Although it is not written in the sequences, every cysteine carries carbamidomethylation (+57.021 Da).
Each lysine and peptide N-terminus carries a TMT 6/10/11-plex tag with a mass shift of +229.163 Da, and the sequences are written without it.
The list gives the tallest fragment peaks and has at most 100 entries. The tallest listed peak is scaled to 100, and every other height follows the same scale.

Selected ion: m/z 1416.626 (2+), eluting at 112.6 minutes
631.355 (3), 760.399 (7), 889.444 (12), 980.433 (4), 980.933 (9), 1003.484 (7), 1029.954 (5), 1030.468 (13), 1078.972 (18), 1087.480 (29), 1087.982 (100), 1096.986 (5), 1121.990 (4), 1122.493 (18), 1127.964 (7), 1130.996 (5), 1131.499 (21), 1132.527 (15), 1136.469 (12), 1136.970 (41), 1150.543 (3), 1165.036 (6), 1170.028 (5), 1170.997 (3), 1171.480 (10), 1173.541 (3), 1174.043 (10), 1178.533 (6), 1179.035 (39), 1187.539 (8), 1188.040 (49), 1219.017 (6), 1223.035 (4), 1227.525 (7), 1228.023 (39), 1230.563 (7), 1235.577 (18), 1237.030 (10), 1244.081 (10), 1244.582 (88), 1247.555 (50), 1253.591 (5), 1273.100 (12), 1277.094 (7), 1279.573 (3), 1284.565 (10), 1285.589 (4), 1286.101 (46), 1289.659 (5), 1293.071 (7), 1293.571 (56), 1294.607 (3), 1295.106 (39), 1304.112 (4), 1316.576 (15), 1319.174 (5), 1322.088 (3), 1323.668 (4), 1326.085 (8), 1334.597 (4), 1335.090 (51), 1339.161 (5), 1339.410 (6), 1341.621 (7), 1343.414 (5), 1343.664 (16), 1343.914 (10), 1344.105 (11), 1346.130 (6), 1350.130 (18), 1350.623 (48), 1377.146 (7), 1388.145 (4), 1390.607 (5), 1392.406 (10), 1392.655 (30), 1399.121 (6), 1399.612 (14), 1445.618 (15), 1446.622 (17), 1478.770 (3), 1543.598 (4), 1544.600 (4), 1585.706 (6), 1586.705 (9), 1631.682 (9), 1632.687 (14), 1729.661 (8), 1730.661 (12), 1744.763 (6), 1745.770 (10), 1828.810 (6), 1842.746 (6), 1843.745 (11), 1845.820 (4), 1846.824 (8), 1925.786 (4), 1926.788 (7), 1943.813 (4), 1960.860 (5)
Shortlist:
  MRNEENEDS(+79.97)EGELTNVDSIITQ - 0.99
PTMs: phosphorylation on S9
Bond coverage: 11 of 21
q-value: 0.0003
Order not shown by the fragments: M1-N3, S9-E10, G11-E12, T14-D17, S18-I20, T21-Q22
Ion assignments:
b3	631.36
b4	760.40
b5	889.44
b15-H3PO4(2+)	980.43
b6	1003.48
b17-H3PO4(2+)	1087.48
b17-NH3(2+)	1127.96
b18-H3PO4(2+)	1131.00
b7	1132.53
b17(2+)	1136.47
b18-NH3(2+)	1171.48
b19-H3PO4(2+)	1187.54
b19-H2O(2+)	1227.53
b19-NH3(2+)	1228.02
b20-H3PO4(2+)	1244.08
b8	1247.56
b20-NH3(2+)	1284.57
y12	1289.66
b20(2+)	1293.07
b21-H3PO4(2+)	1294.61
b9-H3PO4	1316.58
b21-H2O(2+)	1334.60
b21-NH3(2+)	1335.09
b10-H3PO4	1445.62
b10-H3PO4 iso1	1446.62
b10	1543.60
b10 iso1	1544.60
y14	1585.71
y14 iso1	1586.71
b12-H3PO4	1631.68
b12-H3PO4 iso1	1632.69
b12	1729.66
b12 iso1	1730.66
b13-H3PO4	1744.76
b13-H3PO4 iso1	1745.77
b13	1842.75
b13 iso1	1843.75
b14-H3PO4	1845.82
b14-H3PO4 iso1	1846.82
b14-H2O	1925.79
b14-H2O iso1	1926.79

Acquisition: The sample material stems from Plasmodium falciparum 3D7. Sample conditions: strain: 3D7 DiCre PP7-HA:loxP; material: schizonts (saponin-lysed parasite pellet); medium: RPMI 1640 with Albumax II in human erythrocytes; extract: SMOAC phosphopeptide enrichment, basic reversed-phase fractionation; tmt channels: vehicle (DMSO) vs rapamycin-induced PP7 disruption, 5 each; fraction: fraction 4. Protease: trypsin. The mass spectrometer used was Orbitrap Eclipse, with CID as the fragmentation method.